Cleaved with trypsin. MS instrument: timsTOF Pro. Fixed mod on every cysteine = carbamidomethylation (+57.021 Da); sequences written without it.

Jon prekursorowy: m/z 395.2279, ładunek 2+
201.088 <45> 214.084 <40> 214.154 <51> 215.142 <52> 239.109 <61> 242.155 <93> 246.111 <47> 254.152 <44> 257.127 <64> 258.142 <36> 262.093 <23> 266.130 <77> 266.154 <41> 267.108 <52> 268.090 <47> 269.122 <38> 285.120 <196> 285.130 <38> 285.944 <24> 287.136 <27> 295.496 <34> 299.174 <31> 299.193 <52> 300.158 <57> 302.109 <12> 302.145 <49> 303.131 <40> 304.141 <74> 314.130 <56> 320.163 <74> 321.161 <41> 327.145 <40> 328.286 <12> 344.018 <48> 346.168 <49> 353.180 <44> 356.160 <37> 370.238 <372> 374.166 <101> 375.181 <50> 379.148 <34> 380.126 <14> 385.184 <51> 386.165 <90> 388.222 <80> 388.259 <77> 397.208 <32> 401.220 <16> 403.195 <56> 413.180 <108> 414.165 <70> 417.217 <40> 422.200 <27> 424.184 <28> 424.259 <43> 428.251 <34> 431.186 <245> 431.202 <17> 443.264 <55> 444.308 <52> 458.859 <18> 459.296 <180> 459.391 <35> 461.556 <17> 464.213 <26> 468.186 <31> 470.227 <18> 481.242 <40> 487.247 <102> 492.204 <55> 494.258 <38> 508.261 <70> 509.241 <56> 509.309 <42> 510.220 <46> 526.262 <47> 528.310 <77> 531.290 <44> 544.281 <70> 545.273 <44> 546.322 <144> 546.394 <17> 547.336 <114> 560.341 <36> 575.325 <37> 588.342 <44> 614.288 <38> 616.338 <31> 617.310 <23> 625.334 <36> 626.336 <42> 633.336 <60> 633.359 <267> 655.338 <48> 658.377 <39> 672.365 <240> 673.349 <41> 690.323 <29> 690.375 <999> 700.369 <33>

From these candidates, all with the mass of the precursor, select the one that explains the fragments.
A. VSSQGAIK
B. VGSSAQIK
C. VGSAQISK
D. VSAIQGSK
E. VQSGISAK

The answer is B. Number of matched b and y ions: 2 for A, 5 for B, 3 for C, 2 for D and 1 for E.

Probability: 0.99
Marked peaks: 388.259 y3+, 459.296 y4+, 546.322 y5+, 633.359 y6+, 690.375 y7+, 528.310 y5-H2O+, 616.338 y6-NH3+, 672.365 y7-H2O+, 673.349 y7-NH3+, 625.334 b7-H2O+, 246.111 int. SSA, 287.136 int. SAQ, 303.131 int. GSSA, 374.166 int. SSAQ